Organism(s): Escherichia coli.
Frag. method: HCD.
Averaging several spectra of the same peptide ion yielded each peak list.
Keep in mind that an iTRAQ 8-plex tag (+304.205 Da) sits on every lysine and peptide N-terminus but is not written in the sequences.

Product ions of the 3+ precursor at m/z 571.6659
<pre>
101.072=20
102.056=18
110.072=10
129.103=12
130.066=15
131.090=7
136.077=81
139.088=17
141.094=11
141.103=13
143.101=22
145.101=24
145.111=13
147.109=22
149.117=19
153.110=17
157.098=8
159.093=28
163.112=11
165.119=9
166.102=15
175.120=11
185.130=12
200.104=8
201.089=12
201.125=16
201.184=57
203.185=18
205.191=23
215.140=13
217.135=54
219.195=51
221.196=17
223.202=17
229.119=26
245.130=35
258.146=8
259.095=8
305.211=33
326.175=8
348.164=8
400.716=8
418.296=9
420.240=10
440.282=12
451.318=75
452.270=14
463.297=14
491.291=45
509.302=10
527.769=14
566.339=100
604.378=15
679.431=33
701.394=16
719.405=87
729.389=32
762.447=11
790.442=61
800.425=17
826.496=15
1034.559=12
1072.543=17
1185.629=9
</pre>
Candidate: WLDAPFIDK (99%)
Modified residues: only the fixed ones
Calculated monoisotopic mass: 1711.9759 Da
Explained intensity: 37%
Backbone bonds with an ion: 8 of 8
Taxon: Escherichia coli
Order not fixed by the main ion series: none
Explained peaks: imm(W) 159.093 | intact tag 305.211 | y1 451.318 | a1 463.297 | b1 491.291 | y2 566.339 | b2 604.378 | y3 679.431 | b3-H2O 701.394 | b3 719.405 | a4 762.447 | b4 790.442 | y4 826.496 | b6 1034.559